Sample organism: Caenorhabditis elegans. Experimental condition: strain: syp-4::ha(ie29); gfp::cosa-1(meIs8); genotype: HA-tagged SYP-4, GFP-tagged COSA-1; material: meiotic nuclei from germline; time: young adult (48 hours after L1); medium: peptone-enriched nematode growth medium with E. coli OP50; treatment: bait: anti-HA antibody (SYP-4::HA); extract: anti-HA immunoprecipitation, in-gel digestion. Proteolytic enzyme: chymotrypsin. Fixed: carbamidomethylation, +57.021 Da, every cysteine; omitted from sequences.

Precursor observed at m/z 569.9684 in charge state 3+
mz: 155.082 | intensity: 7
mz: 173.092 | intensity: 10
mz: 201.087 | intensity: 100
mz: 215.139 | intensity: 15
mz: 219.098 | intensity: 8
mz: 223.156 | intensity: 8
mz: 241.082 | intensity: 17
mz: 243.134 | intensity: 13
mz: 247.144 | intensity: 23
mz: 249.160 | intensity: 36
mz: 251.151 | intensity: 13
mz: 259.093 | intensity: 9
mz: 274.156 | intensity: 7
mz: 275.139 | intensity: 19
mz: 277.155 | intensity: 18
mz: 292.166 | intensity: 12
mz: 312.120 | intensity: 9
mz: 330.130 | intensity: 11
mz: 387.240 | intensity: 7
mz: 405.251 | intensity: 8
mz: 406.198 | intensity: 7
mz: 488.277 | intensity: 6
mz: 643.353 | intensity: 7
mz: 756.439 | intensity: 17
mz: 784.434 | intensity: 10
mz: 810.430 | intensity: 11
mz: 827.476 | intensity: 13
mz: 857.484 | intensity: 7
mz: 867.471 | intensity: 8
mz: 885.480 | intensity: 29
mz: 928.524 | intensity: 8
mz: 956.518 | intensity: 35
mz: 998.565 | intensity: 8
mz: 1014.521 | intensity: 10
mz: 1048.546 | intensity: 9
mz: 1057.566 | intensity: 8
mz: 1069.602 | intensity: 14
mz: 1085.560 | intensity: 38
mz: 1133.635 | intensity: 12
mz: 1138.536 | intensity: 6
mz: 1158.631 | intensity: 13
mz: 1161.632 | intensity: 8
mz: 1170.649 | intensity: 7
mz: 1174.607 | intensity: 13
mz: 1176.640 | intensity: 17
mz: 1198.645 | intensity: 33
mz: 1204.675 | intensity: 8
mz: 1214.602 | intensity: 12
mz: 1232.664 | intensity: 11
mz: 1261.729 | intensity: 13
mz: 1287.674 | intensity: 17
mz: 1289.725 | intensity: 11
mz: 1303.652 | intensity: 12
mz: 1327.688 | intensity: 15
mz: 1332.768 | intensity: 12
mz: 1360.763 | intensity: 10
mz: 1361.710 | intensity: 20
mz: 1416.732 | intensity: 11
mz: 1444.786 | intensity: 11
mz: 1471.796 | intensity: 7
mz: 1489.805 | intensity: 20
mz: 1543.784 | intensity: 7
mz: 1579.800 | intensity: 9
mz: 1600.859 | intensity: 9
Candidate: KYLEATGRKEIAEEA
Assignment confidence: very strong
Close rivals: none in contention
Formula: C74H122N20O26 | Calculated monoisotopic mass: 1706.8839 Da | Explained intensity: 40% | Bond coverage: 8 of 14 | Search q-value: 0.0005 | Protein match: Probable aconitate hydratase, mitochondrial (aco-2, P34455)
Marked peaks: {"y2-H2O": 201.087, "y10-H2O": 1085.560, "b13": 1489.805, "b2-NH3": 275.139, "b10": 1176.640, "a11": 1261.729, "y11": 1174.607, "b10-H2O": 1158.631, "a12": 1332.768, "b2": 292.166, "y12": 1303.652, "y3-H2O": 330.130, "y13": 1416.732, "b11": 1289.725, "b12": 1360.763, "y14": 1579.800, "b3": 405.251, "y2": 219.098, "b2-H2O": 274.156, "b3-H2O": 387.240, "b13-H2O": 1471.796, "internal-YLE": 406.198}